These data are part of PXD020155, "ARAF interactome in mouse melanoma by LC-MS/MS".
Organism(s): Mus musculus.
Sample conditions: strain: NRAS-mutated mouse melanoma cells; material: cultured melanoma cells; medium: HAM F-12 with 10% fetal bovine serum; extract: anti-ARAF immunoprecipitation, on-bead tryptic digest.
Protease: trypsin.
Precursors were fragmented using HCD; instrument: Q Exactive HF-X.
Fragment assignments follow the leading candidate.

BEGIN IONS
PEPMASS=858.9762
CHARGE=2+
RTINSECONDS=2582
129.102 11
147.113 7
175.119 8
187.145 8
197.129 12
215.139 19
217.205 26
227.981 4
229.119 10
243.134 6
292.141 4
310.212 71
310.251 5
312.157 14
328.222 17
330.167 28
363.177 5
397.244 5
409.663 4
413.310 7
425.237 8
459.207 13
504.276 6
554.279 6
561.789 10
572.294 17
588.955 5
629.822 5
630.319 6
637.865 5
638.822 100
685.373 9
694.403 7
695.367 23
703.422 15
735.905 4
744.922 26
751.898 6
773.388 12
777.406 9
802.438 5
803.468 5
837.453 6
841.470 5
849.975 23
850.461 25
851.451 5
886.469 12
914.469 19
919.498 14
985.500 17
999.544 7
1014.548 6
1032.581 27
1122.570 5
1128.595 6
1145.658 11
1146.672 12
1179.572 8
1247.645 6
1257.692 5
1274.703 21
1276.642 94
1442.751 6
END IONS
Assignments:
m/z 175.119: y1 +R
m/z 504.276: y4 +LSE
m/z 777.406: y7 +SSV
m/z 914.469: y8 +H
m/z 985.500: y9 +A
m/z 1122.570: y10 +H
m/z 561.789: y10^2
m/z 1179.572: y11 +G
m/z 1276.642: y12 +P
m/z 638.822: y12^2
m/z 695.367: y13^2 +L
m/z 751.898: y14^2 +L
m/z 802.438: y15^2 +T
m/z 215.139: b2 +LT
m/z 328.222: b3 +L
m/z 803.468: b8
m/z 629.822: y12-H2O^2
m/z 630.319: y12-NH3^2
m/z 197.129: b2-H2O
m/z 310.212: b3-H2O
m/z 187.145: a2
m/z 849.975: p-H2O^2
m/z 850.461: p-NH3^2
m/z 292.141: internal-PGH
m/z 363.177: internal-PGHA
Putative peptide: LTLLPGHAHSSVLSER
Confidence: confident, 99%
Mods: none; Calculated monoisotopic mass: 1715.9319 Da; Taxon: Mus musculus; Order not shown by the fragments: S10-V12, L13-E15
Looks chimeric with: IDTIEIITDRQSGKK, 2+, precursor 858.98. Ions: y1 147.113, b2 229.119, b3 330.167, b5 572.294, b6 685.373, y6 703.422, y8 919.498, y9 1032.581, y10 1145.658, y11 1274.703, b13 1442.751